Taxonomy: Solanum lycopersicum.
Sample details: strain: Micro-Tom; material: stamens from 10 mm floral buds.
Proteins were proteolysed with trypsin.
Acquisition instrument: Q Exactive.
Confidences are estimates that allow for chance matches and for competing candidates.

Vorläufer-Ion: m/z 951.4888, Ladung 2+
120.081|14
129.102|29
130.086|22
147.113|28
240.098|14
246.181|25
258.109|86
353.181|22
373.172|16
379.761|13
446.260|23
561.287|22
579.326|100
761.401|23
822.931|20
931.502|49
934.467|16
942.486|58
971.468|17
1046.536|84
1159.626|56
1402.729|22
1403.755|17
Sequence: EQIEDKLDGLTVDEAVK [99%]
Formula: C81H136N20O32; Theoretical neutral mass: 1900.9630 Da; Share of listed intensity explained: 79%; Bonds covered: 10 of 16; Precursor neutral mass: 1900.963 Da; Order taken from the database: E1-Q2, I3-E4, D5-K6, G9-L10, T11-V12, E14-A15
Fragment annotation:
  129.102 y1-H2O
  130.086 y1-NH3
  147.113 y1
  240.098 b2-H2O
  246.181 y2
  258.109 b2
  353.181 b3-H2O
  373.172 EDK internal
  446.260 y4
  561.287 y5
  761.401 y7
  822.931 y15++
  931.502 y9
  942.486 prec-H2O++
  971.468 b8
  1046.536 y10
  1159.626 y11
  1402.729 y13